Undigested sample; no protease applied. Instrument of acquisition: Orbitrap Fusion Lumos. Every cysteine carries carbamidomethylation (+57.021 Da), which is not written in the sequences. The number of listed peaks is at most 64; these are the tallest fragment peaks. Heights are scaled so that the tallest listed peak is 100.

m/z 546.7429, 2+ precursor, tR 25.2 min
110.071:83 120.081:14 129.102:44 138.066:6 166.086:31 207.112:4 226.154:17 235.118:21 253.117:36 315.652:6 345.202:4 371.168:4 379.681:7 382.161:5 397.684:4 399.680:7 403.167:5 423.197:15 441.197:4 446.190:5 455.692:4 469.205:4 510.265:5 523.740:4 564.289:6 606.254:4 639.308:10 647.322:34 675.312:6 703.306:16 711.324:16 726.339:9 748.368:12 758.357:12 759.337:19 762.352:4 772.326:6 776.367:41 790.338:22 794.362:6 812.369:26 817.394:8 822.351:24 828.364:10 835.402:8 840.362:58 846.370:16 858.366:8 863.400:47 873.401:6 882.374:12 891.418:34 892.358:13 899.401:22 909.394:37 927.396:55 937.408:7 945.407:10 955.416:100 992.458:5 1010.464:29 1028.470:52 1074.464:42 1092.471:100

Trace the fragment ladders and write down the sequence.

The 2+ precursor at m/z 546.7429 corresponds to a neutral mass of 1091.471 Da.

y ladder, read from the C-terminal end, beginning with water plus a proton (19.018):
y1 166.086: +147.068 = F
y2 253.117: +87.031 = S
y3 382.161: +129.044 = E
y? 858.366: +476.205 = residues left unassigned
y? 955.416: +97.050 = P
From the final y ion to the full peptide (MH+): 137.06 = H

b series, read from the N-terminus, starting from a proton (1.007):
b2 235.118: +234.111 = a gap (could be A + Y, or F + S, or H + P, in either order)
b? 564.289: +329.171 = residues left unassigned
b? 711.324: +147.035 = M(+15.99)
b? 840.362: +129.038 = E
b? 927.396: +87.034 = S
End of the b ladder to MH+ - H2O: 147.07 = F

Sequence with mass gaps: HP[329.171 Da]M[+15.9949]ESF.

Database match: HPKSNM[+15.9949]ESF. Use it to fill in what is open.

KSN accounts for the 329.171 gap (calc. 329.170).
Calculated mass 1091.471 Da; observed 1091.471 Da.

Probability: 0.99
What each peak is:
- 110.071: immonium H
- 120.081: immonium F
- 166.086: y(1)
- 235.118: b(2)
- 253.117: y(2)
- 345.202: b(3)-H2O
- 382.161: y(3)
- 455.692: b(8)-NH3++
- 469.205: y(8)-H2O++
- 564.289: b(5)
- 647.322: b(6)-CH4SO
- 703.306: int(PKSNM[+15.9949]E)
- 711.324: b(6)
- 776.367: b(7)-CH4SO
- 794.362: y(7)-CH4SO
- 812.369: a(7)
- 822.351: b(7)-H2O
- 840.362: b(7)
- 858.366: y(7)
- 863.400: b(8)-CH4SO
- 891.418: y(8)-CH4SO
- 899.401: a(8)
- 909.394: b(8)-H2O
- 927.396: b(8)
- 937.408: y(8)-H2O
- 955.416: y(8)
- 1092.471: p